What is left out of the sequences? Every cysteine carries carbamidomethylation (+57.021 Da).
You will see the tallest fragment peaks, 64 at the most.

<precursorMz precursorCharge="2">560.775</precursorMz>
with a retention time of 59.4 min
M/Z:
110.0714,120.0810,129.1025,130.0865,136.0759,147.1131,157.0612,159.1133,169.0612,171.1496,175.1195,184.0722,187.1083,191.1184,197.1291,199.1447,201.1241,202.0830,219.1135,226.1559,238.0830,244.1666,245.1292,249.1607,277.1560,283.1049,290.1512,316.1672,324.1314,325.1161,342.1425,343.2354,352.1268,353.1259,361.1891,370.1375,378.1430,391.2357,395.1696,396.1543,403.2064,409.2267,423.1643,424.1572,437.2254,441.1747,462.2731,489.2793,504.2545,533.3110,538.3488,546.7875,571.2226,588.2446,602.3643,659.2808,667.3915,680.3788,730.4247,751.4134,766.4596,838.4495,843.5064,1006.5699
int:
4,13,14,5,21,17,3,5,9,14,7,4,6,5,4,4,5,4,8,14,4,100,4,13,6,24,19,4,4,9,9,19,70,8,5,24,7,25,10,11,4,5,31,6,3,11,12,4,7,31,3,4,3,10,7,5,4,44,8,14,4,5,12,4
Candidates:
  [Gln->pyro-Glu]-QGNSAFAAFPK [confident, 99%]
Cleavages seen: 9 of 10
Observed mass: 1119.535 Da
Stretches of unproven order: Q1-G2
Fragment ions:
y1+	147.1131
y2+	244.1666
y3+	391.2357
y4+	462.2731
y5+	533.3110
y6+	680.3788
y7+	751.4134
y8+	838.4495
b2+	169.0612
b3+	283.1049
b4+	370.1375
b5+	441.1747
b6+	588.2446
b7+	659.2808
y1-H2O+	129.1025
y1-NH3+	130.0865
y2-H2O+	226.1559
b4-H2O+	352.1268
b5-H2O+	423.1643
b6-NH3+	571.2226
a4+	342.1425
int NS-H2O	184.0722
int AF-CO	191.1184
int NS	202.0830
int AF	219.1135
int FP	245.1292
int AFA	290.1512
int AFP	316.1672
int AFAA	361.1891
Imm-F	120.0810

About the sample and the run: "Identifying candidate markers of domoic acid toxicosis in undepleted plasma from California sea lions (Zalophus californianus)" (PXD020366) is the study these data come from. Sampled organism(s): Zalophus californianus. Plasma diluted, reduced (DTT), alkylated (chloroacetamide), LysC/trypsin digested, C18 spin-column cleanup; nanoLC C18 65 min gradient on Orbitrap Fusion Lumos, positive mode, data-dependent HCD, high-resolution MS1 and MS2, label-free MS1 quantification. Experimental condition: material: plasma, undepleted. Digestion: trypsin. The measurements were made on Orbitrap Fusion Lumos.